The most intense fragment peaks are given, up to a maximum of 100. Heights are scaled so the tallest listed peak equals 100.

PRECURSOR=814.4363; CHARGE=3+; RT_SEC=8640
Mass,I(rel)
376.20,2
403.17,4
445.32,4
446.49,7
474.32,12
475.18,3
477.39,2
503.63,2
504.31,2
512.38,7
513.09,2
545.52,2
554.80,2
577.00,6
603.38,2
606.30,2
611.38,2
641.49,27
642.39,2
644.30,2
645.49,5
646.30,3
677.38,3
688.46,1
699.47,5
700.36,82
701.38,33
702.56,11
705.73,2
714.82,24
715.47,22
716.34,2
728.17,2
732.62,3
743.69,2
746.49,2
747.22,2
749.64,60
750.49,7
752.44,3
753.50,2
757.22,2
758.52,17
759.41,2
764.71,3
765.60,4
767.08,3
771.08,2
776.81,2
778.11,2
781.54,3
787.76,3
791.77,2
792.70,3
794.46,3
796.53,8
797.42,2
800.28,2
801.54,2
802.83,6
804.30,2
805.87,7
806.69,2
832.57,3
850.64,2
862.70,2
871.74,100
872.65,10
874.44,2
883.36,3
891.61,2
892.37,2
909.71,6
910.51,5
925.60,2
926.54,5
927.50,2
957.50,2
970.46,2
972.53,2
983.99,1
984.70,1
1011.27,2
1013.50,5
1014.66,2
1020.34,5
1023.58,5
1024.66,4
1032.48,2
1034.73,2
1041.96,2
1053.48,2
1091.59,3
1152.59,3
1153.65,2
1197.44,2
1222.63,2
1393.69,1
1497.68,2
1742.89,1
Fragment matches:
* 403.17 = y3 +PMR
* 474.32 = y4 +A
* 700.36 = y6 +PE
* 926.54 = y8 +II
* 1013.50 = y9 +S
* 645.49 = y11++ +EF
* 445.32 = b3 +[TMT6plex]-GAS
* 752.44 = b6 +PPI
* 1023.58 = b9 +SAI
* 1152.59 = b10 +E
* 577.00 = b10++
* 641.49 = b11++ +E
* 714.82 = b12++ +F
* 758.52 = b13++ +S
* 871.74 = b15++ +II
* 749.64 = b13-H2O++
* 475.18 = y4 13C
* 701.38 = y6 13C
* 753.50 = b6 13C
* 927.50 = y8 13C
* 1014.66 = y9 13C
* 1024.66 = b9 13C
* 1153.65 = b10 13C
Ranking: {"[TMT6plex]-GASPPISAIEEFSIIPEAPMR": "99%"}
Modified residues: a TMT 6/10/11-plex tag on the N-terminus; Molecular formula: C107[13C]4H178N25[15N]O33S; Monoisotopic mass: 2440.2875 Da; Precursor error: -0.2 ppm; Neutral mass: 2440.287 Da; Residues whose order the peaks leave open: G1-S3, P4-I6, S7-I9, P16-E17, P19-R21

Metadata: The sample is from Homo sapiens. The sample: fraction: 5. Peptides were produced with trypsin as the protease. Setup: Orbitrap Fusion Lumos, CID. Expect fragment mass errors of up to 0.5 m/z.